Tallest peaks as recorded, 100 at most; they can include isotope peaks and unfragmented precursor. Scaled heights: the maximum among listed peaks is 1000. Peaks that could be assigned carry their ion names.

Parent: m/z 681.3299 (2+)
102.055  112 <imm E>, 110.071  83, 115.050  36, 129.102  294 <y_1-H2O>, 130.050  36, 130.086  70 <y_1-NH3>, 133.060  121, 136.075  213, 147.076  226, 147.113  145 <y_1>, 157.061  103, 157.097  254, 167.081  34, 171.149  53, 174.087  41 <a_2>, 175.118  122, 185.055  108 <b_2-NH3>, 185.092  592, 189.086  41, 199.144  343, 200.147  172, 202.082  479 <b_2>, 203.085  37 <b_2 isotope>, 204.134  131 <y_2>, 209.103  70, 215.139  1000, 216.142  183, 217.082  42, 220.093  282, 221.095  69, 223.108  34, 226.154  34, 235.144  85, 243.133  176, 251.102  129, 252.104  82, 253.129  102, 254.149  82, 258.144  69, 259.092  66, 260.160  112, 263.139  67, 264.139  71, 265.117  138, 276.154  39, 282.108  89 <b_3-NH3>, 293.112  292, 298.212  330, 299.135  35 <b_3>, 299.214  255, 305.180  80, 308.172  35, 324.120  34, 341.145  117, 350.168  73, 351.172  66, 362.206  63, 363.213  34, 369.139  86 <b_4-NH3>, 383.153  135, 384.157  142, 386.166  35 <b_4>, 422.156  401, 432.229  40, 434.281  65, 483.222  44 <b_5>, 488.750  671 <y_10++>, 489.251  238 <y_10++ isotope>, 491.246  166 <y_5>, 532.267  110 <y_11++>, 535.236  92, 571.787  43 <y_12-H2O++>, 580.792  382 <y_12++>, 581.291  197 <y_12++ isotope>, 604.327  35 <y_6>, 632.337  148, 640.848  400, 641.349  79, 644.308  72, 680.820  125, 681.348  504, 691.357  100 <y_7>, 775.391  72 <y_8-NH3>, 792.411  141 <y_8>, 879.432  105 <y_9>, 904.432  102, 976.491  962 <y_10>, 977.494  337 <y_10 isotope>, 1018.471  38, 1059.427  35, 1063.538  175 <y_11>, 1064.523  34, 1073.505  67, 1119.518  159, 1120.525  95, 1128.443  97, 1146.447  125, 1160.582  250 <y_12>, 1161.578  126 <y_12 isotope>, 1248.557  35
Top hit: SNPSPSTSISAEGK
Confidence: almost certain
Close rivals: nothing close
Elemental formula: C55H92N16O24 | Calculated monoisotopic mass: 1360.6470 Da | Precursor mass error: -1.3 ppm | Bonds covered: 10 of 13 | Protein: Nucleoporin NDC1 (NDC1, Q9BTX1) | Residues: 497-510 | Precursor neutral mass: 1360.645 Da | Order not shown by the fragments: S1-N2, S10-E12

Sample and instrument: The sample originates from Homo sapiens. Conditions of this sample: material: cultured cells; medium: RPMI 1640 with 10% fetal calf serum. Which fragmentation method? HCD.